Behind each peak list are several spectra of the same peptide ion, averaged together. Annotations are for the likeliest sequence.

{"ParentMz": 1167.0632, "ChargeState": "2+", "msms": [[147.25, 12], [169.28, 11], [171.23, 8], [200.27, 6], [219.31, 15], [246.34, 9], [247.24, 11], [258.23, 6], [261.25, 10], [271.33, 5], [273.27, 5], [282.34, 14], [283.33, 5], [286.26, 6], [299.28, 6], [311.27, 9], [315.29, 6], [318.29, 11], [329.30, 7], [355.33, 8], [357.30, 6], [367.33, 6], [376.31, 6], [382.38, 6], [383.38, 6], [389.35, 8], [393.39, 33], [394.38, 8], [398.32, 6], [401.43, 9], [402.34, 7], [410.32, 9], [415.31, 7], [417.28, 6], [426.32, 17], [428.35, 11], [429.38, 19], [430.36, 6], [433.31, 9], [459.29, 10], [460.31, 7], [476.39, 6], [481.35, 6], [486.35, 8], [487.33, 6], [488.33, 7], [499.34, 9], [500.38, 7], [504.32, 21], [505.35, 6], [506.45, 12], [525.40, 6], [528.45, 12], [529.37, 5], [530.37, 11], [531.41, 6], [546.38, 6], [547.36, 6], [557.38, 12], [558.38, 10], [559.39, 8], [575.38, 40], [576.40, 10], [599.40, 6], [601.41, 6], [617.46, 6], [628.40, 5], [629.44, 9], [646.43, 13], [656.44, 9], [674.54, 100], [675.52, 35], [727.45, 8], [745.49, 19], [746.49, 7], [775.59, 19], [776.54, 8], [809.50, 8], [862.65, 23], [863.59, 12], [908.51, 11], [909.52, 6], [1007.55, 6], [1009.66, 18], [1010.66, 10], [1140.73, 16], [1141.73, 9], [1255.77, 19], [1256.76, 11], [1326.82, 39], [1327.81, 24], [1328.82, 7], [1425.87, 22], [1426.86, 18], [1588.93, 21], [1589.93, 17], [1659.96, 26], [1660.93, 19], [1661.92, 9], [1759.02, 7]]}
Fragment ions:
* 147.25 = y1 +K
* 246.34 = y2 +V
* 393.39 = y3 +F
* 506.45 = y4 +I
* 674.54 = y6 +PA
* 775.59 = y7 +T
* 862.65 = y8 +S
* 1009.66 = y9 +F
* 1140.73 = y10 +M
* 1255.77 = y11 +D
* 628.40 = y11^2+
* 1326.82 = y12 +A
* 1425.87 = y13 +V
* 1588.93 = y14 +Y
* 1659.96 = y15 +A
* 1759.02 = y16 +V
* 247.24 = b2 +DM
* 433.31 = b4 +EG
* 504.32 = b5 +A
* 575.38 = b6 +A
* 745.49 = b8 +VA
* 908.51 = b9 +Y
* 1007.55 = b10 +V
* 415.31 = b4-H2O
* 486.35 = b5-H2O
* 557.38 = b6-H2O
* 656.44 = b7-H2O
* 727.45 = b8-H2O
* 219.31 = a2
* 476.39 = a5
* 547.36 = a6
* 646.43 = a7
* 394.38 = y3 13C
* 505.35 = b5 13C
* 576.40 = b6 13C
* 675.52 = y6 13C
* 746.49 = b8 13C
* 776.54 = y7 13C
* 863.59 = y8 13C
* 909.52 = b9 13C
* 1010.66 = y9 13C
* 1141.73 = y10 13C
* 1256.76 = y11 13C
* 1327.81 = y12 13C
* 1426.86 = y13 13C
* 1589.93 = y14 13C
* 1660.93 = y15 13C
Leading candidate: DMEGAAVAYVADMFSTPAIFVK, very high, 99%
Modified residues: none
Calculated mass: 2332.1119 Da
Intensity explained: 65%
Residues whose order the peaks leave open: D1-M2, E3-G4, P17-A18

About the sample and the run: Source organism: Zea mays. Precursors were fragmented using HCD. Fragment tolerance: 0.5 m/z.